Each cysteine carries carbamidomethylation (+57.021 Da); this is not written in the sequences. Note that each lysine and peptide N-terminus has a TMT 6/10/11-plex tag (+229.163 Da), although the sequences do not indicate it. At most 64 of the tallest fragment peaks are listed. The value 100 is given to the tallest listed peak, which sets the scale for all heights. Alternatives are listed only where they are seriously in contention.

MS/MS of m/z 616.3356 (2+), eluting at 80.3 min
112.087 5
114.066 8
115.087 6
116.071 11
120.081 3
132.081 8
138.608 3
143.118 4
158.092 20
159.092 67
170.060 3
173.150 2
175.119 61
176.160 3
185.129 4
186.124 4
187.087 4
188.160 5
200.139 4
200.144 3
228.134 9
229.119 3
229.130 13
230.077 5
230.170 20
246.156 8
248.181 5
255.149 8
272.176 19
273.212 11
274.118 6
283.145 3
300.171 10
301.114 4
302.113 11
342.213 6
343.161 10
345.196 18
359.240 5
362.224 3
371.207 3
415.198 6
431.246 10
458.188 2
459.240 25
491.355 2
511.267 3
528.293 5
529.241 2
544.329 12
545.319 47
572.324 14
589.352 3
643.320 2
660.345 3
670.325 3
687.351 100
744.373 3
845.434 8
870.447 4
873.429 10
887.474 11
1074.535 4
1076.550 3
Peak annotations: 112.09 immonium R-NH3, 158.09 y1-NH3, 159.09 immonium W, 175.12 y1, 185.13 internal LA, 200.14 internal NL-CO, 228.13 internal NL, 229.12 internal LD, 229.13 y2-NH3, 230.17 cleaved tag, 246.16 y2, 272.18 internal WL-CO, 274.12 internal DW-CO, 300.17 internal WL, 302.11 internal DW, 342.21 y3-NH3, 343.16 internal NLD, 345.20 b1, 359.24 y3, 371.21 internal WLA, 415.20 internal LDW, 431.25 a2, 459.24 b2, 528.29 y4-NH3, 529.24 internal NLDW, 544.33 a3, 545.32 y4, 572.32 b3, 643.32 y5-NH3, 660.35 y5, 670.33 b4-NH3, 687.35 b4, 845.43 a5, 870.45 y7-NH3, 873.43 b5, 887.47 y7
Matches:
1) DNLDWLAR: 99%
Calculated mass: 1230.6560 Da; Precursor error: +0.5 ppm; Intensity explained: 81%; Cleavages seen: 7 of 7; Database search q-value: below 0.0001; Source protein: 26S proteasome non-ATPase regulatory subunit 1 (Rpn2, Q9V3P6); Organism: Drosophila melanogaster; Precursor neutral mass: 1230.657 Da

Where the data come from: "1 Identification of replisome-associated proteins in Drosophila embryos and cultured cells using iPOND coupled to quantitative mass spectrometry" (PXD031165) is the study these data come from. Material from Drosophila melanogaster was analysed. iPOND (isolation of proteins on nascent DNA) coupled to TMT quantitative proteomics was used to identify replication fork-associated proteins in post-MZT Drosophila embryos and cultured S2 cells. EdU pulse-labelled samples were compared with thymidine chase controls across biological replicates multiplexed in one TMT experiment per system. The sample: material: whole embryos; time: 3-5 h after egg laying (post-MZT); extract: iPOND streptavidin pull-down of EdU-labelled nascent chromatin; multiplexed conditions: EdU pulse and thymidine chase replicates. Digestion enzyme: trypsin. Fragmentation by HCD.